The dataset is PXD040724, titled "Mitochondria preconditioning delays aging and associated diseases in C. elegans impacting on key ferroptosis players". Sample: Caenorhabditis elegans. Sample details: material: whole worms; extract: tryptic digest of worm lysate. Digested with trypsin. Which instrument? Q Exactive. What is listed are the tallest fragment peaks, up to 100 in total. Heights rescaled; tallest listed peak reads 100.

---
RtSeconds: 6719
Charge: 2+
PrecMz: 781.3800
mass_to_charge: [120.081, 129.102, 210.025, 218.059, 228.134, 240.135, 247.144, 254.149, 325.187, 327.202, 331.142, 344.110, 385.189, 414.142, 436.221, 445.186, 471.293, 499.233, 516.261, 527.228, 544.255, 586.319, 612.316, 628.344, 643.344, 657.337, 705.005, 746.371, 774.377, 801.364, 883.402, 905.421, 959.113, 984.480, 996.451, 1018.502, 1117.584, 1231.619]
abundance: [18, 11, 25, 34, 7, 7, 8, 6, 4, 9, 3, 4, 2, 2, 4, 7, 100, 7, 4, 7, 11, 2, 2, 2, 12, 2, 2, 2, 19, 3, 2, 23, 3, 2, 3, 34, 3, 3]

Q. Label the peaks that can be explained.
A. 471.293 -> y5; 586.319 -> y6; 643.344 -> y7; 774.377 -> y8; 905.421 -> y9; 1018.502 -> y10; 1117.584 -> y11; 1231.619 -> y12; 218.059 -> b2; 331.142 -> b3; 445.186 -> b4; 544.255 -> b5; 657.337 -> b6; 129.102 -> y1-H2O; 527.228 -> b5-NH3; 516.261 -> a5; 228.134 -> IN internal; 254.149 -> PGV internal; 325.187 -> PGVA internal; 327.202 -> INV internal

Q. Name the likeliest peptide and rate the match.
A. GC(+57.02)INVLMMGDPGVAK
Certainty: 99%

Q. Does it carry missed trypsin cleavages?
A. There are none.

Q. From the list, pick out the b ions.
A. b2, b3, b4, b5 and b6.